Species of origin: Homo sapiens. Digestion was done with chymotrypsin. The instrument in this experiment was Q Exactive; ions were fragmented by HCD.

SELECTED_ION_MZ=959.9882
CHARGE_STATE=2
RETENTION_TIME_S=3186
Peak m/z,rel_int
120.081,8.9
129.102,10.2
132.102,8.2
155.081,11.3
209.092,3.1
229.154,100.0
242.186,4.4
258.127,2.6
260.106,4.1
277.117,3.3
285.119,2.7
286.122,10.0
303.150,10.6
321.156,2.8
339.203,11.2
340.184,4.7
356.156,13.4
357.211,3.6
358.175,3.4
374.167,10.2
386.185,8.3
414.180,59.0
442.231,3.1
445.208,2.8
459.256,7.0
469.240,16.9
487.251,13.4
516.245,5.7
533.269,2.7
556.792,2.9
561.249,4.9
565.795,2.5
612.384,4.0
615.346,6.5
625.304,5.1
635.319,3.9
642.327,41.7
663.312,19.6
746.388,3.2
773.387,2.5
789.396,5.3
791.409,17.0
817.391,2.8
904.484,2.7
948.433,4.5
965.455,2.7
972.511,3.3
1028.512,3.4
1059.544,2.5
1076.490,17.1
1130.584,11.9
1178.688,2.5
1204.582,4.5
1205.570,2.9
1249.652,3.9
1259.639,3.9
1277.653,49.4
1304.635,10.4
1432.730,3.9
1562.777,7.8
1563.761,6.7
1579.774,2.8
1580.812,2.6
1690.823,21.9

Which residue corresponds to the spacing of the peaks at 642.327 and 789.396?
Peak-to-peak difference 147.069; matches phenylalanine (F), residue mass 147.068.

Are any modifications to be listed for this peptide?
None.

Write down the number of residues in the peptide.
Its length is 19 residues.

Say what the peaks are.
132.102: y1 | 229.154: y2 | 357.211: y3 | 642.327: y6 | 789.396: y7 | 1304.635: y12 | 1432.730: y13 | 374.167: b5 | 487.251: b6 | 615.346: b7 | 972.511: b10 | 1059.544: b11 | 1130.584: b12 | 565.795: b12++ | 1277.653: b13 | 1562.777: b16 | 1690.823: b17 | 339.203: y3-H2O | 340.184: y3-NH3 | 625.304: y6-NH3 | 285.119: b4-H2O | 356.156: b5-H2O | 469.240: b6-H2O | 556.792: b12-H2O++ | 1259.639: b13-H2O | 459.256: a6 | 1249.652: a13 | 155.081: int PG | 242.186: int LK | 260.106: int MQ | 286.122: int PGM | 358.175: int PPY | 414.180: int PGMQ | 445.208: int PPYS | 516.245: int PPYSA | 663.312: int PPYSAF | 120.081: immonium F

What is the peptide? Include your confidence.
SGGTALKPPYSAFPGMQPL, secure

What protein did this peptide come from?
Protein PRRC2B (PRRC2B, Q5JSZ5), residues 2013 to 2031.

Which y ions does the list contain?
y1, y2, y3, y6, y7, y12 and y13.

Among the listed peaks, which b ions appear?
b5, b6, b7, b10, b11, b12, b13, b16 and b17.

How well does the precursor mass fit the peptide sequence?
Calculation gives m/z 959.9902, hence an error of -2.1 ppm.